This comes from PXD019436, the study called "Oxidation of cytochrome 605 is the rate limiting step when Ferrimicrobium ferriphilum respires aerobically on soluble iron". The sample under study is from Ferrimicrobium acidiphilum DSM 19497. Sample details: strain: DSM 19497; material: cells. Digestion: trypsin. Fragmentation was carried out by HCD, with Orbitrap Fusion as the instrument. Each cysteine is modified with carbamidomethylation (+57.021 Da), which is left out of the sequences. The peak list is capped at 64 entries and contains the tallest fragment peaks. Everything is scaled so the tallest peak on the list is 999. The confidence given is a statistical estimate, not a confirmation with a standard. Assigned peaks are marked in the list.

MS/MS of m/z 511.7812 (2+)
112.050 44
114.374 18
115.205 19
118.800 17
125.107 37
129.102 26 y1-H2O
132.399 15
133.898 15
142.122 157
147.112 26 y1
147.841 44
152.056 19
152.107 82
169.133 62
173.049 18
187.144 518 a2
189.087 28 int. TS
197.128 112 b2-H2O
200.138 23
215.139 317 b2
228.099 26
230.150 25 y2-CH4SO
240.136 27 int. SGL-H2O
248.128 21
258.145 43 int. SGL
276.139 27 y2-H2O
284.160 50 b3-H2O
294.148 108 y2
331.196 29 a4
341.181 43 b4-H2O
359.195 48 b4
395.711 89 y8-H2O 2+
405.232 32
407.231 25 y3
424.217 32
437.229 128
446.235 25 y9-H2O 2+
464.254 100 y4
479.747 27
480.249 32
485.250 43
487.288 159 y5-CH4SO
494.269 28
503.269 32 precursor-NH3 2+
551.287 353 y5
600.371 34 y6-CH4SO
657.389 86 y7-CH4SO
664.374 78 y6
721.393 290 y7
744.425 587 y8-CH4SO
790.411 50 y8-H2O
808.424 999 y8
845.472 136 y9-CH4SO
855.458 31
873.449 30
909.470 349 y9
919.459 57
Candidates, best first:
1) LTSGLSGLM[Oxidation]K (confidence 99%)
Precursor mass error: +0.1 ppm; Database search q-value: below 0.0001; Organism: Ferrimicrobium acidiphilum; Observed mass: 1021.548 Da